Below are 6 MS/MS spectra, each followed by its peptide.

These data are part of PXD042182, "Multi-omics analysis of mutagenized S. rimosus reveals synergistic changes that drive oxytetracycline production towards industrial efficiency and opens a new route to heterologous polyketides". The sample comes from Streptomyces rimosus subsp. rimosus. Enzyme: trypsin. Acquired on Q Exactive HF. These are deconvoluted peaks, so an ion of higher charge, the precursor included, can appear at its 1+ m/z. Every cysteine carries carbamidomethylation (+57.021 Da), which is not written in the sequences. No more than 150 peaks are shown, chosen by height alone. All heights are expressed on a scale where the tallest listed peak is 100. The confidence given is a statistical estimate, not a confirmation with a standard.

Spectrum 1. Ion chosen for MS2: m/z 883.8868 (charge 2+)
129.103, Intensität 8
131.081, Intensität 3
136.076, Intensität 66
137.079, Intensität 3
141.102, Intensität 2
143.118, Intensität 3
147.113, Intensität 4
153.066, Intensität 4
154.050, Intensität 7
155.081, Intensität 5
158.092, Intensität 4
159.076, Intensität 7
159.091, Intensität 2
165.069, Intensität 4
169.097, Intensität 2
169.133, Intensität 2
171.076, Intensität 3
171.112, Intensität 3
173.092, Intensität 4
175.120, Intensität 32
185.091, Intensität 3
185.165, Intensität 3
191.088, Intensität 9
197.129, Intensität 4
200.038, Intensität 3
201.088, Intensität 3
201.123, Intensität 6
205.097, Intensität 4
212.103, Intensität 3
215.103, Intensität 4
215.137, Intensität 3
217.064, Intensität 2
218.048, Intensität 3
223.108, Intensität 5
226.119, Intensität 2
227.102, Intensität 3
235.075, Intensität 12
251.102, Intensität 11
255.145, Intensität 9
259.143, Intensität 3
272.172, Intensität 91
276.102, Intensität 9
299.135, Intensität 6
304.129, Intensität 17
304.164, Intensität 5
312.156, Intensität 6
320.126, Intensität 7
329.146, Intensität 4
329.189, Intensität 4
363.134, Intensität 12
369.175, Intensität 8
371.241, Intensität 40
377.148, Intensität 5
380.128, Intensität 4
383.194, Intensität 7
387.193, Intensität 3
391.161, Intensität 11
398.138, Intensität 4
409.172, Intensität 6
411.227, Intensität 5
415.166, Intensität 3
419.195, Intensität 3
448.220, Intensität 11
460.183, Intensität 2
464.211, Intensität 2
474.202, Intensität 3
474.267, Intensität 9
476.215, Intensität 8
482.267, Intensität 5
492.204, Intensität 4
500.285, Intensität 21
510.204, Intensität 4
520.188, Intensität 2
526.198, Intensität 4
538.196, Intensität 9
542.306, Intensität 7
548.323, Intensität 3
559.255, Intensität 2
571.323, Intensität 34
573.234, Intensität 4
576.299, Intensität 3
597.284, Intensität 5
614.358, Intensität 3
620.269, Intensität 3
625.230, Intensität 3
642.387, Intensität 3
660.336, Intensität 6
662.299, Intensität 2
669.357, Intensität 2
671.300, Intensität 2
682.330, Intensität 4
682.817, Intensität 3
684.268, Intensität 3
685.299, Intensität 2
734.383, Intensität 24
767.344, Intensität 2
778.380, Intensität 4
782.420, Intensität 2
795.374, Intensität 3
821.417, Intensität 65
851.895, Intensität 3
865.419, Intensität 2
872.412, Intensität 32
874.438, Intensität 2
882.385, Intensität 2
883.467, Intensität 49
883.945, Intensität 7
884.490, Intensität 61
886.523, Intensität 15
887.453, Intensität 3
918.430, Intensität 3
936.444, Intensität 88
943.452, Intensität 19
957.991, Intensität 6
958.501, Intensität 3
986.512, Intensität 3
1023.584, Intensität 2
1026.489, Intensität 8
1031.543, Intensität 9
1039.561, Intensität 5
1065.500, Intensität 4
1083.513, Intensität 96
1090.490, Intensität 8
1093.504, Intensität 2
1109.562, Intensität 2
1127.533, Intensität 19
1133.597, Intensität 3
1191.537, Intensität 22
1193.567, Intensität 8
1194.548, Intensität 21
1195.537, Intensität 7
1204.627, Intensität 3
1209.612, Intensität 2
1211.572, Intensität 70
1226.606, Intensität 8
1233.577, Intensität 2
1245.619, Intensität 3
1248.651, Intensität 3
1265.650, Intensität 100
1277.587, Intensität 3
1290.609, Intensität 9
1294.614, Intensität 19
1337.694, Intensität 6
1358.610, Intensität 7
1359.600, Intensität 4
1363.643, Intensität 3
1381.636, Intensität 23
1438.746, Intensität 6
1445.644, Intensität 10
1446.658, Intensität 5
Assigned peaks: y1 (175.12), y2 (272.17), y3 (371.24), y4 (500.29), y5 (571.32), y6 (734.38), y7 (821.42), y8 (936.44), y9 (1083.51), y10 (1211.57), y11 (1358.61), y12 (1445.64), b2 (159.08), b4 (409.17), b6 (684.27), y1-NH3 (158.09), y2-NH3 (255.15), y8-H2O (918.43), y9-H2O (1065.50), y10-H2O (1193.57), y10-NH3 (1194.55), y10-H2O^2 (597.28), y11-CH4SO (1294.61), y11-NH3^2 (671.30), y12-CH4SO (1381.64), b3-H2O (304.13), b4-H2O (391.16), b5-H2O (538.20), b6-CH4SO (620.27), a2 (131.08), precursor-CH4SO^2 (851.90), internal-VP-CO (169.13), internal-AE-CO (173.09), internal-VP (197.13), internal-AE (201.09), internal-SM[+15.9949]-H2O (217.06), internal-SY-CO (223.11), internal-SM[+15.9949] (235.08), internal-SY (251.10), internal-M[+15.9949]Q (276.10), internal-SM[+15.9949]Q (363.13), internal-YSM[+15.9949]-H2O (380.13), internal-YSM[+15.9949] (398.14), internal-SM[+15.9949]QF (510.20), internal-YSM[+15.9949]Q (526.20), imm. Y (136.08), imm. Y 13C (137.08), y12 13C (1446.66)
Top hit: ASYSM[+15.9949]QFDSYAEVPR (confidence 99%)
Modified residues: oxidation on M5
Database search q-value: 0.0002
Protein: Elongation factor G (fusA1, A0ABY3Z3I9)
Position in protein: 679-693
Residues whose order the peaks leave open: A1-S2

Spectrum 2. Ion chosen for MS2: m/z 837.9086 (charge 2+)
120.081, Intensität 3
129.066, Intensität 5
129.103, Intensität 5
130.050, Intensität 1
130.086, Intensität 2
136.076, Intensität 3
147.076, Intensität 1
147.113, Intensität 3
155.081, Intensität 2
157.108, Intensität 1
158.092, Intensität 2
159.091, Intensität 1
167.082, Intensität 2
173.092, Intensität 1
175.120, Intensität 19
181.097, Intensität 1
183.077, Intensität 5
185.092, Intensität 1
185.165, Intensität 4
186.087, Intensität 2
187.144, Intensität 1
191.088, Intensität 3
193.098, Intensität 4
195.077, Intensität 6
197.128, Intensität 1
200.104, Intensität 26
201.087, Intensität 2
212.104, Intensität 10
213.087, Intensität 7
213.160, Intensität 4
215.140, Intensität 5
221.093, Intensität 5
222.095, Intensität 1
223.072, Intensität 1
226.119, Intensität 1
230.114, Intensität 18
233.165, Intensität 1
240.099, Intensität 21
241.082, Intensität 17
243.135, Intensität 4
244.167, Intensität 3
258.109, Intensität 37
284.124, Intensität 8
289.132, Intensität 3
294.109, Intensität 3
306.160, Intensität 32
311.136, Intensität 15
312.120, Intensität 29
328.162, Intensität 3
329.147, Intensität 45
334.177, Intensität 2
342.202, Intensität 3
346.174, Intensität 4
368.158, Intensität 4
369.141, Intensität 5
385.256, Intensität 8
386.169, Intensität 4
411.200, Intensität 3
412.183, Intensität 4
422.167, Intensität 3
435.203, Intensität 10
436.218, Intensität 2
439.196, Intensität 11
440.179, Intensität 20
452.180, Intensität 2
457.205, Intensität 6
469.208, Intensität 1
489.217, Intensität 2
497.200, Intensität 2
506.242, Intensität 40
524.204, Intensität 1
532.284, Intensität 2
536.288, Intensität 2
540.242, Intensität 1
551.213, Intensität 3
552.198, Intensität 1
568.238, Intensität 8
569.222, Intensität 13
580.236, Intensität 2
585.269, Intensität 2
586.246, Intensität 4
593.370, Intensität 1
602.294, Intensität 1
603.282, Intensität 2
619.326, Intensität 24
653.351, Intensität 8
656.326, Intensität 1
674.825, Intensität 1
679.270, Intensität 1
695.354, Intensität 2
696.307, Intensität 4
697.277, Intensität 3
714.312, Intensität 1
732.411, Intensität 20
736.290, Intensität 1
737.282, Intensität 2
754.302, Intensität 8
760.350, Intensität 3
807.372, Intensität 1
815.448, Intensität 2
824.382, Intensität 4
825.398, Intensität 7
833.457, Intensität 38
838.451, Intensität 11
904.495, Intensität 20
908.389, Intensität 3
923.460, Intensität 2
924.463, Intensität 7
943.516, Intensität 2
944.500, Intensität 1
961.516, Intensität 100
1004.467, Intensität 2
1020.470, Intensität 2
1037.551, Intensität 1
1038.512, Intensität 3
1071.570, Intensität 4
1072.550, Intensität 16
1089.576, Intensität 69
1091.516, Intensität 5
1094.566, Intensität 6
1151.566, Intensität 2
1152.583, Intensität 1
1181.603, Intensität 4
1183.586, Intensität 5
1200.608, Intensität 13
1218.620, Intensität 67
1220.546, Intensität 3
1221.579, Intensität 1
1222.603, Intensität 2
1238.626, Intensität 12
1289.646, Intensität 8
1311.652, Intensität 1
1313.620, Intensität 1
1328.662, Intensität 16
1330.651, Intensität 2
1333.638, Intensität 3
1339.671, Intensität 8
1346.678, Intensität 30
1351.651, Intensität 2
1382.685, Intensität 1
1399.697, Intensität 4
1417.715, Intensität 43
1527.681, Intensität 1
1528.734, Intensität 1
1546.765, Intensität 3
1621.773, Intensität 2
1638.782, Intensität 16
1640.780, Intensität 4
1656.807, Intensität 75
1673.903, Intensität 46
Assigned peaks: y1 (175.12), y2 (306.16), y3 (435.20), y4 (506.24), y5 (619.33), y6 (732.41), y7 (833.46), y8 (904.50), y9 (961.52), y10 (1089.58), y11 (1218.62), y12 (1346.68), y13 (1417.72), y14 (1546.77), b2 (258.11), b3 (329.15), b4 (457.21), b5 (586.25), b6 (714.31), y1-H2O (157.11), y1-NH3 (158.09), y2-NH3 (289.13), y4-NH3 (489.22), y5-NH3 (602.29), y7-H2O (815.45), y10-H2O (1071.57), y10-NH3 (1072.55), y10-H2O^2 (536.29), y11-H2O (1200.61), y12-H2O (1328.66), y13-H2O (1399.70), b2-H2O (240.10), b2-NH3 (241.08), b3-H2O (311.14), b3-NH3 (312.12), b4-H2O (439.20), b4-NH3 (440.18), b5-H2O (568.24), b5-NH3 (569.22), b6-NH3 (697.28), b7-NH3 (754.30), b11-H2O (1151.57), b12-H2O (1222.60), b13-H2O (1351.65), a2 (230.11), internal-GA (129.07), internal-AT-H2O (155.08), internal-AT (173.09), internal-EA-H2O (183.08), internal-QG (186.09), internal-TL-CO (187.14), internal-TL-H2O (197.13), internal-AQ (200.10), internal-EA (201.09), internal-TL (215.14), internal-QEQ-H2O (368.16), internal-QEQ (386.17)
Top hit: QEAQEQGATLIAEMR (confidence 99%)
Modified residues: none
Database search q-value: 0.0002
Protein: ATP synthase subunit b (atpF, A0ABY3YYV7)
Position in protein: 93-107
Residues whose order the peaks leave open: none

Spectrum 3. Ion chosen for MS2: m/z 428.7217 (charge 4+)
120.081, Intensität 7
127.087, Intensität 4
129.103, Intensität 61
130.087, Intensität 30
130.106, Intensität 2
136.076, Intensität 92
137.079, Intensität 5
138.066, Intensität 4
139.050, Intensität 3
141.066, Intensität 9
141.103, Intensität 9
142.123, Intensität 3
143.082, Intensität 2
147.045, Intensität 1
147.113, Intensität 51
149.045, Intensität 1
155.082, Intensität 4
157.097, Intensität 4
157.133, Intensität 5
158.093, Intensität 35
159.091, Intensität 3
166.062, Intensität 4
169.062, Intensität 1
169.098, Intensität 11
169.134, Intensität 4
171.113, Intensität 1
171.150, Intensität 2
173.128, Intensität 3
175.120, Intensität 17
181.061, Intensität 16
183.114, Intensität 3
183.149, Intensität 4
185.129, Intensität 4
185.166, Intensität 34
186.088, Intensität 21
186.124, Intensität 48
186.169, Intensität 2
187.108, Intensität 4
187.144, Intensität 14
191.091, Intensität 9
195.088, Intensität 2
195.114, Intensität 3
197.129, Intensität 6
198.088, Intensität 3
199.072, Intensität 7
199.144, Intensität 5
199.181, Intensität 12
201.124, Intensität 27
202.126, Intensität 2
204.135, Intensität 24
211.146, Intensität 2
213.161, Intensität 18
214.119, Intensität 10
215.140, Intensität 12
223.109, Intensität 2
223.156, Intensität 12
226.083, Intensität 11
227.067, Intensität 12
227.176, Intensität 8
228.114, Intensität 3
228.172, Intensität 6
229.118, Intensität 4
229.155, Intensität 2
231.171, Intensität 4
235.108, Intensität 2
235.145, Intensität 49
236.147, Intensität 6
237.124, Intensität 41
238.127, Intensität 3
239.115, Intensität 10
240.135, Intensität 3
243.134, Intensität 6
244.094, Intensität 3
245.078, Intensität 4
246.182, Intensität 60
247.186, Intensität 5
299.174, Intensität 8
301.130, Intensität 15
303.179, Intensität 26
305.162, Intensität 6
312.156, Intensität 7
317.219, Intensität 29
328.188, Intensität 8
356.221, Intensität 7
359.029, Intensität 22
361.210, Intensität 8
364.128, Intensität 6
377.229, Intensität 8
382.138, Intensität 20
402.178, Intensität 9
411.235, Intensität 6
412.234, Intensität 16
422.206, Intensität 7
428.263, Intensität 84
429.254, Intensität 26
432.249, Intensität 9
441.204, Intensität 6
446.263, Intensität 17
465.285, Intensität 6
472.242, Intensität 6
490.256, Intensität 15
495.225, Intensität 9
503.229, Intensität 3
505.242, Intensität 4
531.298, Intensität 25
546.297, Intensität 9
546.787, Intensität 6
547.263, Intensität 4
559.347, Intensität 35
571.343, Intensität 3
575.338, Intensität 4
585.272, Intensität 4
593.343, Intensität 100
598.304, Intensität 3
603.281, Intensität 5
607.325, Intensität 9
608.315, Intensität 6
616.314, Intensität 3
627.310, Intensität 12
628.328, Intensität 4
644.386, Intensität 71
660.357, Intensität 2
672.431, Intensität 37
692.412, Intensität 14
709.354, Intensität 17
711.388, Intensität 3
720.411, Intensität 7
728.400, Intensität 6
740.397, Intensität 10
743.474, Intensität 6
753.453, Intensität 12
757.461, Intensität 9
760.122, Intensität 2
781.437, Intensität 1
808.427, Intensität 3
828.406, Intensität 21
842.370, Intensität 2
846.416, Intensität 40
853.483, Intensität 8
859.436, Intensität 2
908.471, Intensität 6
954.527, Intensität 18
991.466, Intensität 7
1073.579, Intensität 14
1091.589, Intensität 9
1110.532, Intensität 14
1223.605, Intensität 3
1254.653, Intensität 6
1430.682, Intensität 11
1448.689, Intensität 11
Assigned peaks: y1 (147.11), y2 (246.18), y3 (361.21), y4 (490.26), y5 (627.31), y6 (740.40), y7 (853.48), y8 (954.53), y9 (1091.59), y9^2 (546.30), y10 (1254.65), b2 (244.09), y1-H2O (129.10), y1-NH3 (130.09), y2-H2O (228.17), y2-NH3 (229.16), y4-H2O (472.24), y9-H2O (1073.58), b2-H2O (226.08), b2-NH3 (227.07), b4-NH3 (441.20), b5-H2O (603.28), b7-NH3 (842.37), b12-H2O (1448.69), internal-HED-H2O (364.13), internal-HED (382.14), internal-TYH (402.18), internal-HTLL (465.29), internal-LHED (495.23), internal-TYHT (503.23), imm. Y (136.08), y1-H2O 13C (130.11), imm. Y 13C (137.08), y2 13C (247.19)
Top hit: QDITYHTLLHEDVK (confidence 99%)
Modified residues: none
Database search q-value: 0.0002
Protein: Citrate synthase (gltA2, A0ABY3Z882)
Position in protein: 110-123
Residues whose order the peaks leave open: Q1-D2, I3-T4

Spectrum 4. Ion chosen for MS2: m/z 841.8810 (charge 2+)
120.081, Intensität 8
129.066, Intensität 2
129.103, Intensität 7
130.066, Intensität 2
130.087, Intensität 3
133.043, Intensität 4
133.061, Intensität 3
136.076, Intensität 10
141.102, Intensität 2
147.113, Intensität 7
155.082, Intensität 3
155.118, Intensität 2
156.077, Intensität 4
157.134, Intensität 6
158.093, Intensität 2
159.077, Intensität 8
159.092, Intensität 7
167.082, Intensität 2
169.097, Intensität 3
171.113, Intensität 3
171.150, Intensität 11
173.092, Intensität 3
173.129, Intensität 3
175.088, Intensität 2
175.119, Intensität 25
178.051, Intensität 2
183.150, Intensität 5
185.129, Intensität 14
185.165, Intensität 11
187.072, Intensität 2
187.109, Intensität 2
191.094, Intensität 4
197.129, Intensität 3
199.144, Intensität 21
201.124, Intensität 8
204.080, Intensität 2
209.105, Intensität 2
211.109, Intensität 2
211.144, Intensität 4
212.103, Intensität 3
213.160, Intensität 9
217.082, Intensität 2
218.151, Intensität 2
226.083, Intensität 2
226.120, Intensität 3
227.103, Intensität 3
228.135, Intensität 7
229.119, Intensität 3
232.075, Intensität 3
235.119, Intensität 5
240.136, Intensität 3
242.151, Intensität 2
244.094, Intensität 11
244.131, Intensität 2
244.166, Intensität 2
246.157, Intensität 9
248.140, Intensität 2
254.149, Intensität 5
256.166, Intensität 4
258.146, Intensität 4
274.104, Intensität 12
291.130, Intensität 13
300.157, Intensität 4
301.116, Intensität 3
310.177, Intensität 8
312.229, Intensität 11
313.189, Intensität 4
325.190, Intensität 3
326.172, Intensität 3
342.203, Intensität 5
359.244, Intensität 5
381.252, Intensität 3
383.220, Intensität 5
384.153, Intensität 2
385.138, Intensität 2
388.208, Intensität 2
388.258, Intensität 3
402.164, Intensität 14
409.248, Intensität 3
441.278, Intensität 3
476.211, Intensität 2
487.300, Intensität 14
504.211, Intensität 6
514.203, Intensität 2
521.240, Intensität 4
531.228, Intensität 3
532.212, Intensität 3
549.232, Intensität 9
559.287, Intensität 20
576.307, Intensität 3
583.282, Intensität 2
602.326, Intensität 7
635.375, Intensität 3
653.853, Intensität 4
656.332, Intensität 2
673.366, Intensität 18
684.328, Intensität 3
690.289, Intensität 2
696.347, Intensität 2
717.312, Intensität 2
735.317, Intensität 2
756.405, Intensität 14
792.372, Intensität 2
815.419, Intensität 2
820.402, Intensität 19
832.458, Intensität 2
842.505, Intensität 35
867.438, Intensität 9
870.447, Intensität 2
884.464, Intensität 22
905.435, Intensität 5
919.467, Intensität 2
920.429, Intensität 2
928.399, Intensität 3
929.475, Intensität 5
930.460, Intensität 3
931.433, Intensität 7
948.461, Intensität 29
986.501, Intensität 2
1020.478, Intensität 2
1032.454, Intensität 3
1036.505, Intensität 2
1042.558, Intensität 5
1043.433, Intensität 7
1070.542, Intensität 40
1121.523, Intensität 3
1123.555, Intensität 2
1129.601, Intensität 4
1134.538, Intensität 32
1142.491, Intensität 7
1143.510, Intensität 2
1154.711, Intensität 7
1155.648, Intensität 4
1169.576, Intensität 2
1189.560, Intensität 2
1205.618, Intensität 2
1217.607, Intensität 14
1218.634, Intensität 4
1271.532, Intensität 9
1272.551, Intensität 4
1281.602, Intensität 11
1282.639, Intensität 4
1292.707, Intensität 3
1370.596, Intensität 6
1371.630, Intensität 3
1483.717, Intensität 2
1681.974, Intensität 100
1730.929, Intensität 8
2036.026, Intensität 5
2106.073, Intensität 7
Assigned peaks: y1 (175.12), y2 (246.16), y3 (359.24), y4 (487.30), y5 (602.33), y6 (673.37), y7 (820.40), y8 (948.46), y9 (1134.54), y10 (1281.60), b2 (159.08), b3 (274.10), b4 (402.16), b5 (549.23), b6 (735.32), y1-NH3 (158.09), y6-NH3 (656.33), y7-CH4SO (756.41), y8-CH4SO (884.46), y8-NH3 (931.43), y9-CH4SO (1070.54), y10-CH4SO (1217.61), b4-H2O (384.15), b4-NH3 (385.14), b5-H2O (531.23), b5-NH3 (532.21), a5 (521.24), internal-GDQ (301.12), internal-QLA (313.19), imm. F (120.08), imm. W (159.09)
Top hit: TGDQFWQM[+15.9949]ADQLAR (confidence 99%)
Modified residues: oxidation on M8
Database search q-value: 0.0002
Protein: Pyruvate dehydrogenase E1 component (aceE1, A0ABY3Z6V9)
Position in protein: 624-637
Residues whose order the peaks leave open: T1-G2

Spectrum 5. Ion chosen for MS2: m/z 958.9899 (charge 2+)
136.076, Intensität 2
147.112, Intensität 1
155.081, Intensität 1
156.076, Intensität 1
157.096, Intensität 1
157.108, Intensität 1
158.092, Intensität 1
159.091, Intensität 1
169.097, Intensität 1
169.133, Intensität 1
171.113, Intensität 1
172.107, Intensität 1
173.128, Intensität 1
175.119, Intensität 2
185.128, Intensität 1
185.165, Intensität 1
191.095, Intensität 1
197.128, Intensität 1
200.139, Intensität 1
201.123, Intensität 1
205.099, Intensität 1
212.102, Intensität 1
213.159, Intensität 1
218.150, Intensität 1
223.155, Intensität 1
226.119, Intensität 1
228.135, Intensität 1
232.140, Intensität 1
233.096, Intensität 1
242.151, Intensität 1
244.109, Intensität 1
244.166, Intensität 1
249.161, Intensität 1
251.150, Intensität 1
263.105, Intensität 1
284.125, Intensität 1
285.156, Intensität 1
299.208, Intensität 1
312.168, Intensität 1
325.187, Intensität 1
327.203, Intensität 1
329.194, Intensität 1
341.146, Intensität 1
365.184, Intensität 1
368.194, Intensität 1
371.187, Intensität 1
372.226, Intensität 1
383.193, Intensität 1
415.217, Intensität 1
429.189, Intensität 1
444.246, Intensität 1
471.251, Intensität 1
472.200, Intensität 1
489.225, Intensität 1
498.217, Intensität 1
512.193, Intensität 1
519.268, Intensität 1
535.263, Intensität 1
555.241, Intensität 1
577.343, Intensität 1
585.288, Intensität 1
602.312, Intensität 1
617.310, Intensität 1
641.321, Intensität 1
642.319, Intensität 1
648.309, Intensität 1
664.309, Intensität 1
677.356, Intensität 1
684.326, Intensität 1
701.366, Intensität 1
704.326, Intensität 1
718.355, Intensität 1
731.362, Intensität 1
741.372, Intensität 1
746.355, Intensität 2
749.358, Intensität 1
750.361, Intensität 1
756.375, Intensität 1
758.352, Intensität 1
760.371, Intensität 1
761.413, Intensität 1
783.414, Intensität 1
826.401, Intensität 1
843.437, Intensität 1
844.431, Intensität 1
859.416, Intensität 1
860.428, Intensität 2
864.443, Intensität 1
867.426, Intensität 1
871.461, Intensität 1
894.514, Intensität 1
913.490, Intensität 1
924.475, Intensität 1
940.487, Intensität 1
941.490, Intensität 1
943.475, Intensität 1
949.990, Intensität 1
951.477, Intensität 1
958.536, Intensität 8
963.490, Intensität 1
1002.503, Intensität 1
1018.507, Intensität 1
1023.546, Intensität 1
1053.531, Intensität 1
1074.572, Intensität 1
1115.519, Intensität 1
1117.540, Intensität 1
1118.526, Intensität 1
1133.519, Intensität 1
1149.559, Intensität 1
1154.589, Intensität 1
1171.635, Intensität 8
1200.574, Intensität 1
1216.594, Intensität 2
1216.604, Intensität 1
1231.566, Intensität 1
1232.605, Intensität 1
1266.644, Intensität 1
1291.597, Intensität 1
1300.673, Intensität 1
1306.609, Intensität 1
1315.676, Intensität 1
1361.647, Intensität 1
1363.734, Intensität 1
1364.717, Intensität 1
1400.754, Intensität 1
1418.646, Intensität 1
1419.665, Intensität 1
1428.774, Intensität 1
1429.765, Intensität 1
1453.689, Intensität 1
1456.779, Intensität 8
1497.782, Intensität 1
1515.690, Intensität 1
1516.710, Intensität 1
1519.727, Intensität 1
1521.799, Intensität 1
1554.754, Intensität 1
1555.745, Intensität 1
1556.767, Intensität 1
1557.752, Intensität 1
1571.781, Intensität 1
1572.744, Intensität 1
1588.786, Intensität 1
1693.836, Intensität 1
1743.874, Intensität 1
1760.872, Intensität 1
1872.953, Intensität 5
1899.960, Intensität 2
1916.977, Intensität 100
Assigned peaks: y1 (175.12), y2 (232.14), y3 (329.19), y4 (489.23), y5 (602.31), y7 (864.44), y9 (1074.57), y10 (1171.64), y11 (1300.67), y12 (1456.78), b2 (233.10), b5 (617.31), b6 (746.36), b9 (1053.53), b10 (1216.59), b11 (1315.68), b12 (1428.77), b13 (1588.79), y1-H2O (157.11), y1-NH3 (158.09), y3-NH3 (312.17), y4-NH3 (472.20), y5-NH3 (585.29), a2 (205.10), a6 (718.36), precursor-H2O^2 (949.99), precursor (1916.98), imm. Y (136.08), b12 13C (1429.77)
Top hit: TMLDREPPLYVICPGR (confidence 90%)
Modified residues: only the fixed ones
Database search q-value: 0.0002
Protein: Phenylalanine--tRNA ligase alpha subunit (pheS, A0ABY3ZAG5)
Position in protein: 202-217
Residues whose order the peaks leave open: T1-M2, L3-D4, P8-L9

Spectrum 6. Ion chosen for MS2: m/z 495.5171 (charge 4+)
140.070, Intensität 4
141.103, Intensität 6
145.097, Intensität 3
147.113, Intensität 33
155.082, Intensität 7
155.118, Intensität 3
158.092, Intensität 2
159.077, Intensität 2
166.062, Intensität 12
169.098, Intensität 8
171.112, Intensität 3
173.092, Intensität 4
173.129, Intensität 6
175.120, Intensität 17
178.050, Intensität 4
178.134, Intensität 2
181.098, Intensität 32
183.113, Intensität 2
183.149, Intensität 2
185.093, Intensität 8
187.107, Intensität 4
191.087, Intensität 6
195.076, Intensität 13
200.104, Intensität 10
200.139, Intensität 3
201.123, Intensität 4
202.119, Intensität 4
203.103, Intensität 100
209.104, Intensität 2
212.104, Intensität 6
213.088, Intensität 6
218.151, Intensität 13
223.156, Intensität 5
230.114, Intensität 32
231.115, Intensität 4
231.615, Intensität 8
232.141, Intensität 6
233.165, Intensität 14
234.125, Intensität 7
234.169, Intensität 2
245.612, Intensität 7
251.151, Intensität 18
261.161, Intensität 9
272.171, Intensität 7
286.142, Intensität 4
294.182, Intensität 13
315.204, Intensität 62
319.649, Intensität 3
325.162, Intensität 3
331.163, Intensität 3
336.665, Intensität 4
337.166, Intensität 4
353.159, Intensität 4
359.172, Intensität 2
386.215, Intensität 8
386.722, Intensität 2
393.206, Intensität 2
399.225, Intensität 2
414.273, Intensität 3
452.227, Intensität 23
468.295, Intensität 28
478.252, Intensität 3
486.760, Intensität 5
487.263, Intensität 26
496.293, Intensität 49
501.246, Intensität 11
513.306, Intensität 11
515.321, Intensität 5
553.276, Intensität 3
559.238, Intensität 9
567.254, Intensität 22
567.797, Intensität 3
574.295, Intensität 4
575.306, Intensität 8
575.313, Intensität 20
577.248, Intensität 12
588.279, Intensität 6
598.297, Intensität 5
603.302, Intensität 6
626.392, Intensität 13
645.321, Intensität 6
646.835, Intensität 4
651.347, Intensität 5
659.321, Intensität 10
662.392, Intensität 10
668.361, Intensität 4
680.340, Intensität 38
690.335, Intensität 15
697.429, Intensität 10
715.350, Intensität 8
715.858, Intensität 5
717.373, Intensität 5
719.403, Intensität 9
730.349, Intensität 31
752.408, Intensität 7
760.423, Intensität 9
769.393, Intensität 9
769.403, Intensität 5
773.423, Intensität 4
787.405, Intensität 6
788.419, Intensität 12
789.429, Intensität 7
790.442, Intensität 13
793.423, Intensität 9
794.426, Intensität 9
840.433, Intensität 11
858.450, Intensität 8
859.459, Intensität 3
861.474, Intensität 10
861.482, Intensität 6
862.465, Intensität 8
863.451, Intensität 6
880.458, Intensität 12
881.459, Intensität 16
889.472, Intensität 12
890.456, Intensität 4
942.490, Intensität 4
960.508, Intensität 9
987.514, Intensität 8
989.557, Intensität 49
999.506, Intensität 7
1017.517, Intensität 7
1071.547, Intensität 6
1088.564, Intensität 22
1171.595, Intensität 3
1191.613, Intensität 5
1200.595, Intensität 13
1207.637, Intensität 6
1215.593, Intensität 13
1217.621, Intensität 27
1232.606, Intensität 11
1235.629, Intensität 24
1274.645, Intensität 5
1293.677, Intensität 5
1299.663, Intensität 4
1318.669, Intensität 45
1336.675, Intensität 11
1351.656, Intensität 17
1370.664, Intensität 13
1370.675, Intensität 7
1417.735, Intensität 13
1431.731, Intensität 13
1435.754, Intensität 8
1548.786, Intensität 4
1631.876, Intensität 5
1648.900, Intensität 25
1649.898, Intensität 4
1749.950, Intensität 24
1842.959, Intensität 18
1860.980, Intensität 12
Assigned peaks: y1 (147.11), y2 (218.15), y3 (315.20), y4 (414.27), y5 (515.32), y6 (662.39), y7 (790.44), y8 (861.48), y15 (1648.90), y16 (1749.95), b2 (230.11), b3 (331.16), b16^2 (881.46), y2-H2O (200.14), y2-NH3 (201.12), y7-NH3 (773.42), y7-H2O^2 (386.72), y15-NH3 (1631.88), y17-NH3 (1860.98), b2-H2O (212.10), b2-NH3 (213.09), b11-H2O (1171.60), b12-H2O (1299.66), a2 (202.12), b2 13C (231.12), y15 13C (1649.90)
Top hit: TQTPTRPQAHAQFTVPAK (confidence 99%)
Modified residues: none
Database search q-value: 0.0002
Protein: PhoH-like protein (ybeZ2, A0ABY3Z6W7)
Position in protein: 2-19
Residues whose order the peaks leave open: T1-Q2, P4-H10